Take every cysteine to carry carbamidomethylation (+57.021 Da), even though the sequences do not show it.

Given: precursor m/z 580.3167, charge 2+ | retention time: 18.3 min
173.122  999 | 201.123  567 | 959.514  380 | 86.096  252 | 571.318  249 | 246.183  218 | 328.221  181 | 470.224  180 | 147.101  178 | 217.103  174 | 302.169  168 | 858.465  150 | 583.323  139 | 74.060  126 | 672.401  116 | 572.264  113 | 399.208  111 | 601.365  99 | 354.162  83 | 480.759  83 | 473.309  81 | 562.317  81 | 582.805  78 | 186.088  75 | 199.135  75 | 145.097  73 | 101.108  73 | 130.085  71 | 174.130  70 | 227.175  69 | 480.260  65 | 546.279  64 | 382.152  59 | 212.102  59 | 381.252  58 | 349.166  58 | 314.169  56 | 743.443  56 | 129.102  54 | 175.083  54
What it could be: {"SLTDAAQQVVK": "high"}
Formula: C49H86N14O18 | Theoretical neutral mass: 1158.6245 Da | Error: -4.8 ppm | Cleavage: one end was not made by the enzyme | Order not shown by the fragments: S1-L2, Q8-V9, V10-K11
Ions assigned:
173.122  999 = unassigned | 201.123  567 = b2 | 959.514  380 = y9 | 86.096  252 = imm(L/I) | 571.318  249 = precursor-H2O^2 | 246.183  218 = y2 | 328.221  181 = y3-NH3 | 470.224  180 = b5-H2O | 147.101  178 = unassigned | 217.103  174 = unassigned | 302.169  168 = b3 | 858.465  150 = y8 | 583.323  139 = unassigned | 74.060  126 = imm(T) | 672.401  116 = y6 | 572.264  113 = unassigned | 399.208  111 = unassigned | 601.365  99 = y5 | 354.162  83 = unassigned | 480.759  83 = unassigned | 473.309  81 = y4 | 562.317  81 = unassigned | 582.805  78 = unassigned | 186.088  75 = unassigned | 199.135  75 = unassigned | 145.097  73 = unassigned | 101.108  73 = imm(K) | 130.085  71 = y1-NH3 | 174.130  70 = unassigned | 227.175  69 = unassigned | 480.260  65 = y9^2 | 546.279  64 = unassigned | 382.152  59 = unassigned | 212.102  59 = unassigned | 381.252  58 = unassigned | 349.166  58 = unassigned | 314.169  56 = unassigned | 743.443  56 = y7 | 129.102  54 = y1-H2O | 175.083  54 = unassigned

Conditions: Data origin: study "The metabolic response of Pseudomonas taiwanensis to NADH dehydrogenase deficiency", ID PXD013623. The sample originates from Pseudomonas taiwanensis. Experimental condition: strain: VLB120; material: cells. Protease: trypsin. Spectra were acquired on 6550 iFunnel Q-TOF LC/MS.